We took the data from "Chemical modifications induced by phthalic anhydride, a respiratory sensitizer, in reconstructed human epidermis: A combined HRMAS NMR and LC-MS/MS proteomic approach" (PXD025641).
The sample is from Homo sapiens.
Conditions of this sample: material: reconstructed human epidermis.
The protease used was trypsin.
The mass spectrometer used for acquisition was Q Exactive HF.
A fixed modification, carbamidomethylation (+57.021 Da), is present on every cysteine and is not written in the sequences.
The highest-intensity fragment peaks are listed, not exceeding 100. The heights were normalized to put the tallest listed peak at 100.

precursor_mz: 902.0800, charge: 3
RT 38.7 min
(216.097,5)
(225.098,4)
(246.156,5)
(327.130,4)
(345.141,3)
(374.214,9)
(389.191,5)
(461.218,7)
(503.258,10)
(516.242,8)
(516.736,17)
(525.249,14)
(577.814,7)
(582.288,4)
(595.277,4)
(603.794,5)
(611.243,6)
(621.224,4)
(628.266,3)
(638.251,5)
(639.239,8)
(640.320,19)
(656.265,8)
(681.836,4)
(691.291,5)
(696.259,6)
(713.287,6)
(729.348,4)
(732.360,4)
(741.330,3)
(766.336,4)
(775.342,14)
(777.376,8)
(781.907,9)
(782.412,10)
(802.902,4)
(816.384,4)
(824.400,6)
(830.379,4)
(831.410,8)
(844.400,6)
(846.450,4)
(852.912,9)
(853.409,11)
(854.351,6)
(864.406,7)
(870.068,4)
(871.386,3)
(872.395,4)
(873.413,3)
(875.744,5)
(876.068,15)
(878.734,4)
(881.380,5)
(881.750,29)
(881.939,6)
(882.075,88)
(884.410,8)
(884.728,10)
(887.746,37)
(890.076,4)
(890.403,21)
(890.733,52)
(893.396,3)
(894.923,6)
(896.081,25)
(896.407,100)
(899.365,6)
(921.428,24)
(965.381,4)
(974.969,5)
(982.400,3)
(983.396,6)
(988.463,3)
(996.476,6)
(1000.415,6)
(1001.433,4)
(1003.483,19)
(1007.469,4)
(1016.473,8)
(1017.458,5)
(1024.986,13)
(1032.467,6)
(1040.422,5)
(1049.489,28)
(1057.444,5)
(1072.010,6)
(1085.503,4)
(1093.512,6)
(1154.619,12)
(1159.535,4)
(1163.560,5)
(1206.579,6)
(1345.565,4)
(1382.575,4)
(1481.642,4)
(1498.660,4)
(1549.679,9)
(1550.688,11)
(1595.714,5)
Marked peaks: {"b2": 216.10, "int. SH": 225.10, "y2": 246.16, "b3-H2O": 327.13, "b3": 345.14, "y3": 374.21, "y6++": 389.19, "y8++": 461.22, "y4": 503.26, "y9-H2O++": 516.24, "y9-NH3++": 516.74, "y9++": 525.25, "y10-NH3++": 595.28, "y10++": 603.79, "a6": 628.27, "b6-H2O": 638.25, "b6-NH3": 639.24, "y5": 640.32, "b6": 656.27, "y12++": 681.84, "b14-H2O++": 691.29, "b7-NH3": 696.26, "b7": 713.29, "y13++": 732.36, "y6": 777.38, "y15++": 824.40, "y23+++": 830.38, "y16-NH3++": 844.40, "y16++": 852.91, "y16++ M+1": 853.41, "y7": 864.41, "y17-NH3++": 894.92, "prec-H2O+++": 896.08, "prec-NH3+++": 896.41, "b8": 899.37, "y8": 921.43, "b9-H2O": 982.40, "b9-NH3": 983.40, "y18++": 996.48, "b9": 1000.42, "y19-NH3++": 1016.47, "y19++": 1024.99, "y9-NH3": 1032.47, "y9": 1049.49, "b10": 1057.44, "y20++": 1093.51, "y10": 1206.58, "b14-NH3": 1382.58, "b15-NH3": 1481.64, "b15": 1498.66}
First choice: QSESSHGWTGPSTGVR[Deamidated]QGSHHEQAR
ID confidence: 90%
Modified residues: citrullination on R16
Formula: C110H166N40O41
Calculated monoisotopic mass: 2703.2134 Da
Share of listed intensity explained: 49%
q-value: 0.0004
From protein: Filaggrin (FLG, P20930)
Protein's organism: Homo sapiens
Measured neutral mass: 2703.218 Da
Order not fixed by the main ion series: Q1-S2, P11-S12, G14-V15, A24-R25